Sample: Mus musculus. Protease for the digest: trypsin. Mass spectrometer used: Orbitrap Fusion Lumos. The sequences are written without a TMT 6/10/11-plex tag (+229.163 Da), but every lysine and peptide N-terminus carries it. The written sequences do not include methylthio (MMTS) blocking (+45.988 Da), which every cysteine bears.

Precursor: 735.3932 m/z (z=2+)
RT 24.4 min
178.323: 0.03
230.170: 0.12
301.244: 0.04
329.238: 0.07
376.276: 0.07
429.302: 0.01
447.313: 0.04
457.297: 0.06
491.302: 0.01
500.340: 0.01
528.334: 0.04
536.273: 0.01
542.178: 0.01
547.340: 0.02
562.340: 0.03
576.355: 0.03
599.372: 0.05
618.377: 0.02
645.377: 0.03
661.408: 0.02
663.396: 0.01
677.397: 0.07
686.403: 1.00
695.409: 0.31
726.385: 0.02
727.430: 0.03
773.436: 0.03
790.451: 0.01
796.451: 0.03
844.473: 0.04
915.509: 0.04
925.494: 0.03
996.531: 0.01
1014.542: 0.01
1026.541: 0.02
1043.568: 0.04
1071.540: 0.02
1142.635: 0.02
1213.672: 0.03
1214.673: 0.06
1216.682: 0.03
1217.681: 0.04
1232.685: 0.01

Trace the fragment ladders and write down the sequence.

A precursor at m/z 735.3932 with charge 2+ means a neutral mass of 1468.772 Da.

For the y series, read from the C-terminus and start from water plus a proton (19.018):
y1 376.276: +357.258 = K(+229.16)
y2 447.313: +71.037 = A
y3 576.355: +129.042 = E
Gap from the last y ion to MH+: 893.42 = an unread stretch

b ladder from the N-terminus, baseline proton = 1.007:
b1 329.238: +328.231 = V with the terminal +229.16
b2 457.297: +128.059 = Q
b3 528.334: +71.037 = A
b4 599.372: +71.038 = A
b5 727.430: +128.058 = Q

b 727.430 plus y 576.355 differs from the neutral mass plus two protons by 167.00 = S(+79.97)

Record: peptide VQAAQS(ph)EAK, matched; mass 1468.769 Da, calculated.

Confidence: near certain
Fragment annotation: prec-H3PO4^2 (686.403), tag ion (230.170), b1 (329.238), y1 (376.276), b2 (457.297), b4 (599.372), b3 (528.334), a1 (301.244), y7-H3PO4 (915.509), y8-H3PO4 (1043.568), y6-H3PO4 (844.473), y2 (447.313), b5 (727.430), b6-H3PO4 (796.451), y4-H3PO4 (645.377), y3 (576.355), y5-H3PO4 (773.436), b7-H3PO4 (925.494), prec-H2O^2 (726.385), b8-H3PO4 (996.531), a3 (500.340), a2 (429.302)